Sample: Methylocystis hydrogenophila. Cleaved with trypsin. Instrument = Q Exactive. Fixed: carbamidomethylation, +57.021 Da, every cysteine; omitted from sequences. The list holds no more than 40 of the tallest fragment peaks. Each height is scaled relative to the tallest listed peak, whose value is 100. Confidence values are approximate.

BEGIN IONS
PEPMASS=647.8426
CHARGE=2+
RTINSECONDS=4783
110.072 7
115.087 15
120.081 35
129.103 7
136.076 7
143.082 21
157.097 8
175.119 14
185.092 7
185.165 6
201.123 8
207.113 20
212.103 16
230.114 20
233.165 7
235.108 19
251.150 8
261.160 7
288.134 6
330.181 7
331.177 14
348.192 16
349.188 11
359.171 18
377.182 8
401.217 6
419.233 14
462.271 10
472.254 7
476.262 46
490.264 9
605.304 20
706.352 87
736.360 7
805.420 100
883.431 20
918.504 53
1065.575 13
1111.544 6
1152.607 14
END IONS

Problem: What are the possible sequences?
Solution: AASFLVTEGPFR
Certainty: 0.99
Competing matches: n/a

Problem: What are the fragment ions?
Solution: 115.09: a2, 120.08: imm. F, 143.08: b2, 175.12: y1, 201.12: internal VT, 207.11: internal SF-CO, 212.10: b3-H2O, 230.11: b3, 233.17: internal FL-CO, 235.11: internal SF, 261.16: internal FL, 330.18: internal SFL-H2O, 348.19: internal SFL, 349.19: a4, 359.17: b4-H2O, 377.18: b4, 462.27: a5, 472.25: b5-H2O, 476.26: y4, 490.26: b5, 605.30: y5, 706.35: y6, 805.42: y7, 918.50: y8, 1065.58: y9, 1152.61: y10

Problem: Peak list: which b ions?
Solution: b2, b3, b4 and b5.

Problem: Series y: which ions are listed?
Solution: y1, y4, y5, y6, y7, y8, y9 and y10.

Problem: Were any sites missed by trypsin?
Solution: It has none.

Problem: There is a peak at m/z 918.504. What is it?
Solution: m/z 918.504 is due to y8, that is, the last 8 residues (LVTEGPFR), charge 1+.